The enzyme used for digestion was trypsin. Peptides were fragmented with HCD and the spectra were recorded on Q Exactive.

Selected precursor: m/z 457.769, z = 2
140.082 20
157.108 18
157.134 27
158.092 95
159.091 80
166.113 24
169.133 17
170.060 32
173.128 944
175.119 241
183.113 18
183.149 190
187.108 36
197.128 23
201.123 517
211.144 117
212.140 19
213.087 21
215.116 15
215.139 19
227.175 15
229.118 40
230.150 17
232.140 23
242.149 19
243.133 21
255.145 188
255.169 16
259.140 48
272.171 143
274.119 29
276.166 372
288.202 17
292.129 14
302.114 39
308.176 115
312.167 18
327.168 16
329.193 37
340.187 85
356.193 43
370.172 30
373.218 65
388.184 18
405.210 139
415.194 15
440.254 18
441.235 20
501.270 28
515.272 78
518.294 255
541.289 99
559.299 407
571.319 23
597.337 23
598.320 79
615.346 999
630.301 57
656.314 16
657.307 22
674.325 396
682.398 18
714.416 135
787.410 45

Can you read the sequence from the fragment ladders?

The precursor ion at m/z 457.769 carries charge 2+, so its neutral mass is 913.523 Da.

y ladder, read from the C-terminal end, beginning with water plus a proton (19.018):
y1 175.119: +156.101 = R
y2 276.166: +101.047 = T
y3 405.210: +129.044 = E
y4 518.294: +113.084 = L/I
y5 615.346: +97.052 = P
y6 714.416: +99.070 = V
Remaining mass between the last y ion and MH+: 200.11 = a gap that could be L/I + S, or T + V

Sequence with mass gaps: <200.11>VPLETR. Any L could be I.

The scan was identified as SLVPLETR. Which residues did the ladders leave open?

Gap 200.11 -> SL (200.116)
Total: 913.523 Da calculated, 913.523 Da from the precursor.

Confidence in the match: high
What each peak is:
m/z 175.12: y1
m/z 276.17: y2
m/z 405.21: y3
m/z 518.29: y4
m/z 615.35: y5
m/z 308.18: y5²⁺
m/z 714.42: y6
m/z 201.12: b2
m/z 157.11: y1-H2O
m/z 158.09: y1-NH3
m/z 259.14: y2-NH3
m/z 388.18: y3-NH3
m/z 501.27: y4-NH3
m/z 597.34: y5-H2O
m/z 598.32: y5-NH3
m/z 183.11: b2-H2O
m/z 173.13: a2
m/z 169.13: internal VP-CO
m/z 183.15: internal PL-CO
m/z 197.13: internal VP
m/z 211.14: internal PL
m/z 215.14: internal LE-CO
m/z 243.13: internal LE
m/z 340.19: internal PLE
m/z 441.24: internal PLET